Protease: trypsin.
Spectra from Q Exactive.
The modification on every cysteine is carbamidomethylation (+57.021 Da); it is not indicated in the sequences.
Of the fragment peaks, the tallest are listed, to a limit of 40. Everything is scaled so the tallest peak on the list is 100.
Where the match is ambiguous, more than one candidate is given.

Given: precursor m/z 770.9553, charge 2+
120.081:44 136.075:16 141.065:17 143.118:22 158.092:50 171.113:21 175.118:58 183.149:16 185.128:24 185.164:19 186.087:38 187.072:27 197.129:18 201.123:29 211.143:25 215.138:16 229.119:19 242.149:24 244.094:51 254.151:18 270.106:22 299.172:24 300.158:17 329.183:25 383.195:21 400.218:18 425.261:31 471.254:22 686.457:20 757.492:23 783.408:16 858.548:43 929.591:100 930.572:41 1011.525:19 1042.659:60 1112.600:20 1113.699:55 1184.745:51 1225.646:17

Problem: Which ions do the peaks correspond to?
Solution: 143.118 [internal GL-CO] | 158.092 [y1-NH3] | 171.113 [internal GL] | 175.118 [y1] | 185.128 [internal LA] | 187.072 [b2] | 201.123 [internal SL] | 242.149 [internal GLA] | 244.094 [b3] | 300.158 [internal EGL] | 686.457 [y6] | 757.492 [y7] | 858.548 [y8] | 929.591 [y9] | 1042.659 [y10] | 1113.699 [y11] | 1184.745 [y12]

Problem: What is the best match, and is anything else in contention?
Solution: GEGLAAIATALVVSLR (near certain, 99%)

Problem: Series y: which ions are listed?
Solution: y1, y6, y7, y8, y9, y10, y11 and y12.

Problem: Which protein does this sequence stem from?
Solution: 2-C-methyl-D-erythritol 2,4-cyclodiphosphate synthase (ispF, P9WKG5), residues 144 to 159.

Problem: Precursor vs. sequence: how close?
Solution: Calculation gives m/z 770.9565, hence an error of -1.6 ppm.

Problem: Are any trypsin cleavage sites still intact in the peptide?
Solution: None present.